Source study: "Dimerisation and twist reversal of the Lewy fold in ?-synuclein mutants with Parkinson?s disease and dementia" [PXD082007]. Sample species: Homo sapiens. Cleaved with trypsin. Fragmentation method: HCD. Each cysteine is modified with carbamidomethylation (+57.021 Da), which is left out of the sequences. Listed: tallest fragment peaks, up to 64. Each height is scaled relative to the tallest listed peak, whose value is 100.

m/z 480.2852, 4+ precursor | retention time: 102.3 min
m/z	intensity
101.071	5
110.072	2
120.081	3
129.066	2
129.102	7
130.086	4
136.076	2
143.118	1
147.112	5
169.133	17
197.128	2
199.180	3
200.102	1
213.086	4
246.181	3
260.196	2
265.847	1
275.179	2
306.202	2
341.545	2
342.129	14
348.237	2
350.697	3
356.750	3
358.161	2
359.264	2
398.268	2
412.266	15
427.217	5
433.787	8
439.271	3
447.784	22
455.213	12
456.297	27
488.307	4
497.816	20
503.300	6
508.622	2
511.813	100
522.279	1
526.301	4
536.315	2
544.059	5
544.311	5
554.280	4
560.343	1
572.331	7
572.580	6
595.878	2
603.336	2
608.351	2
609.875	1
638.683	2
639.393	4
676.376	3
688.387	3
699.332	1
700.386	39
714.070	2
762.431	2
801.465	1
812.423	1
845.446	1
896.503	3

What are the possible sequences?
#1 RIRVGLQAQPVPDEIVK, probability 99%

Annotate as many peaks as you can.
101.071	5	imm Q
110.072	2	unassigned
120.081	3	unassigned
129.066	2	unassigned
129.102	7	y1-H2O
130.086	4	y1-NH3
136.076	2	unassigned
143.118	1	unassigned
147.112	5	y1
169.133	17	int. PV-CO
197.128	2	int. PV
199.180	3	unassigned
200.102	1	int. QA
213.086	4	int. PD
246.181	3	y2
260.196	2	unassigned
265.847	1	unassigned
275.179	2	b7+++
306.202	2	unassigned
341.545	2	b9+++
342.129	14	int. PDE
348.237	2	b6++
350.697	3	y6++
356.750	3	unassigned
358.161	2	int. DEI
359.264	2	y3
398.268	2	unassigned
412.266	15	b7++
427.217	5	unassigned
433.787	8	unassigned
439.271	3	b12+++
447.784	22	b8++
455.213	12	int. PDEI
456.297	27	unassigned
488.307	4	y4
497.816	20	unassigned
503.300	6	b9-NH3++
508.622	2	unassigned
511.813	100	b9++
522.279	1	unassigned
526.301	4	unassigned
536.315	2	unassigned
544.059	5	unassigned
544.311	5	unassigned
554.280	4	int. PDEIV
560.343	1	b10++
572.331	7	unassigned
572.580	6	unassigned
595.878	2	unassigned
603.336	2	y5
608.351	2	unassigned
609.875	1	b11++
638.683	2	unassigned
639.393	4	unassigned
676.376	3	unassigned
688.387	3	y13-H2O++
699.332	1	unassigned
700.386	39	y6
714.070	2	unassigned
762.431	2	unassigned
801.465	1	unassigned
812.423	1	unassigned
845.446	1	unassigned
896.503	3	y8

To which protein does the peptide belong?
Ankyrin-3 (ANK3, Q12955), residues 1174 to 1190.

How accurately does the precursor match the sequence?
The computed m/z is 480.2863; the error is therefore -2.2 ppm.

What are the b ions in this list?
b6, b7, b8, b9, b10, b11 and b12.